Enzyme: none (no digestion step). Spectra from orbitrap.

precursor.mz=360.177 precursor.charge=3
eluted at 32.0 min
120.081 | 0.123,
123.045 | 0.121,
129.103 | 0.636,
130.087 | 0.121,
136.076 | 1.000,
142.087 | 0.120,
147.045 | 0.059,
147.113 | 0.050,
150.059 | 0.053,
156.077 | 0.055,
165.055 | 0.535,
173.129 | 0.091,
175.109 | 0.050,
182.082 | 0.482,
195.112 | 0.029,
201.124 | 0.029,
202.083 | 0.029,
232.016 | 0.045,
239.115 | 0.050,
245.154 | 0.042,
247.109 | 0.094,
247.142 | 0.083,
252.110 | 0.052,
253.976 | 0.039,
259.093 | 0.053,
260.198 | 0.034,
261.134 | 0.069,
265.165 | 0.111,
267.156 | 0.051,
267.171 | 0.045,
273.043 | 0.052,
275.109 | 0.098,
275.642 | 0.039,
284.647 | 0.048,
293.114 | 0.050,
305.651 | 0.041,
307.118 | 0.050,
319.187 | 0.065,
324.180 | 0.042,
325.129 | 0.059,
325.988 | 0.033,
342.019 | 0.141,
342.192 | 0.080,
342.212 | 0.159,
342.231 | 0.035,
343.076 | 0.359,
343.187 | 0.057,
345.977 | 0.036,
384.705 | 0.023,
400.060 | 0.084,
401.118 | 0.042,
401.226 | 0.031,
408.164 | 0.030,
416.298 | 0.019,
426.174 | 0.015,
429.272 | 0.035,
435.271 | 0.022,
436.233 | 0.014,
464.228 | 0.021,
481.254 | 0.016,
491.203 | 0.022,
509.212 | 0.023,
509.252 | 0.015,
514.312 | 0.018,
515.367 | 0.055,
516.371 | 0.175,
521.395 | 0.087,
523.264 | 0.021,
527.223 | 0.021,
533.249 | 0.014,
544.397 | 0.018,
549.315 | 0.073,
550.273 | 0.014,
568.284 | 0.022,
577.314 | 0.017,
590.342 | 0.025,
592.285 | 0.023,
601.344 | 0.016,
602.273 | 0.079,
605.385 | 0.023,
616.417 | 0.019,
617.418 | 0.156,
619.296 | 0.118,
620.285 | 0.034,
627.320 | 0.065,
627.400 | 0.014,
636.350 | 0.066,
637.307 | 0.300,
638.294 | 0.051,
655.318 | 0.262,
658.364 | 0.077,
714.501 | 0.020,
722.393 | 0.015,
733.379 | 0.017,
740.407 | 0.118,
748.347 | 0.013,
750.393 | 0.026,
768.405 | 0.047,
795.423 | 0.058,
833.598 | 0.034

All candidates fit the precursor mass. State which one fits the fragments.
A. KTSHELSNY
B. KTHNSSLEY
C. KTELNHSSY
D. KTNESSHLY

Answer B: KTHNSSLEY. How many b and y ions does each candidate match? 1 for A, 7 for B, 2 for C and 1 for D.

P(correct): 0.99
Ions assigned: 136.076 (immonium Y); 182.082 (y1); 275.642 (b5-18^2); 284.647 (b5^2); 293.114 (y2-18); 384.705 (b7^2); 426.174 (HNSS internal); 464.228 (b4-17); 481.254 (b4); 550.273 (b5-18); 568.284 (b5); 627.320 (a6); 637.307 (b6-18); 638.294 (b6-17); 655.318 (b6); 740.407 (a7); 750.393 (b7-18); 768.405 (b7)